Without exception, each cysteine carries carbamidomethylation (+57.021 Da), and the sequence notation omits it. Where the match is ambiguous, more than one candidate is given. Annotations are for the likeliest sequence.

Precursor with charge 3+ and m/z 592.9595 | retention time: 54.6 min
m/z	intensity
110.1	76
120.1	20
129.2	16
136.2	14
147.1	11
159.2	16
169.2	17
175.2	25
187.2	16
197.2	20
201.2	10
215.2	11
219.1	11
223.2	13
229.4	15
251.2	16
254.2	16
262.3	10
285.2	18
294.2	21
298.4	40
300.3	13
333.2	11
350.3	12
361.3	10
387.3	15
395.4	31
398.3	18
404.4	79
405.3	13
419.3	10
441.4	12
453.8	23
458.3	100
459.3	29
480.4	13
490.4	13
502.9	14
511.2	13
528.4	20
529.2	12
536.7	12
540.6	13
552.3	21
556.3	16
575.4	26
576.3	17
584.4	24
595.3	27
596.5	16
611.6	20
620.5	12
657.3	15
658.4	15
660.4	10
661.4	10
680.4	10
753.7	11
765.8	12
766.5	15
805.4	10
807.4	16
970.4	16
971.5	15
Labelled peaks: y1 = 175.2 | y2 = 262.3 | y3 = 361.3 | y4 = 458.3 | y5 = 595.3 | y5 2+ = 298.4 | y7 = 807.4 | y7 2+ = 404.4 | y9 2+ = 490.4 | y11 2+ = 611.6 | y13 2+ = 753.7 | b2 = 159.2 | b4 = 419.3 | b5 = 556.3 | b9 = 970.4 | b12 2+ = 660.4 | b3-H2O = 254.2 | immonium H = 110.1 | immonium F = 120.1 | y4 isotope = 459.3
Hits:
  ASIFHIEGDPDHPVSR | 99%
Modified residues: none; Molecular formula: C78H117N23O25; Calculated mass: 1775.8591 Da; Precursor mass error: -1.4 ppm; Bonds covered: 11 of 15; Observed mass: 1775.857 Da; Residues whose order the peaks leave open: A1-S2, I6-E7, G8-D9, P10-D11

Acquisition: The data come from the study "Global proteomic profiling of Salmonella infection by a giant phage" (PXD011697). Sample from Salmonella phage SPN3US. Sample conditions: material: cells; medium: M9CA medium with glucose. Digestion was done with trypsin. Spectrometer: Orbitrap Fusion Lumos. MS2 resolution: low (0.5 m/z tolerance).